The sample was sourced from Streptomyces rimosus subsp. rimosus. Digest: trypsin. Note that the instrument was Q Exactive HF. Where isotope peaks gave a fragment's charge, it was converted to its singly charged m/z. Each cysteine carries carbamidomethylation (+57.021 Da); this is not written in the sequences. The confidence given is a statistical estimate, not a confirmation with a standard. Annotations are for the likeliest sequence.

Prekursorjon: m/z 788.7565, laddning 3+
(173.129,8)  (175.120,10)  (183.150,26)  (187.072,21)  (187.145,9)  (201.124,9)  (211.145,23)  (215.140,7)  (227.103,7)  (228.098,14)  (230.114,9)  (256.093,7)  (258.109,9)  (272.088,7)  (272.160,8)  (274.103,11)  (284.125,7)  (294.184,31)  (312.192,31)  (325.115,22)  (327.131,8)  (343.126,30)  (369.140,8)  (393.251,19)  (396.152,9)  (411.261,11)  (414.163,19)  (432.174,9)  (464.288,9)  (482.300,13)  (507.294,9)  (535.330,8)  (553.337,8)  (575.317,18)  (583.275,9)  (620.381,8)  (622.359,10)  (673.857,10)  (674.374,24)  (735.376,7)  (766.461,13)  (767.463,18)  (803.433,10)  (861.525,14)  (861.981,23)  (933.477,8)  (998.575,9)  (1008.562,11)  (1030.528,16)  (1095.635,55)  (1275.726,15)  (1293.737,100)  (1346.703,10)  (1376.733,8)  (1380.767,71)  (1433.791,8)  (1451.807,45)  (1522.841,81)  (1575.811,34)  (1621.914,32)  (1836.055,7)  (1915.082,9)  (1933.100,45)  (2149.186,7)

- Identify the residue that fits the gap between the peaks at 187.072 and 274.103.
  A gap of 87.031 fits serine (S), residue mass 87.032.

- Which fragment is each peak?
  internal-TV-28 = 173.129; internal-PL-28 = 183.150; b2 = 187.072; internal-LT-28 = 187.145; internal-TV = 201.124; internal-PL = 211.145; internal-LT = 215.140; internal-AAS = 230.114; b3-18 = 256.093; internal-TVA = 272.160; b3 = 274.103; internal-PLT-18 = 294.184; internal-PLT = 312.192; b4-18 = 343.126; y3 = 393.251; internal-PLTV = 411.261; b5-18 = 414.163; b5 = 432.174; internal-PLTVA = 482.300; y4 = 507.294; internal-PLTVAA = 553.337; y5 = 620.381; y8 = 861.525; y17(2+) = 861.981; y9 = 998.575; y10 = 1095.635; y12-18 = 1275.726; y12 = 1293.737; y13 = 1380.767; y14-18 = 1433.791; y14 = 1451.807; y15 = 1522.841; y16 = 1621.914; y18 = 1836.055; y19-18 = 1915.082; y19 = 1933.100

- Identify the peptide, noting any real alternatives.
  ADSSAPLTVAASPTPHGAILNFVK
ID confidence: high

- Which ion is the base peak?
  m/z 1293.737 is labelled y12, which refers to the last 12 residues (PTPHGAILNFVK), charge 1+.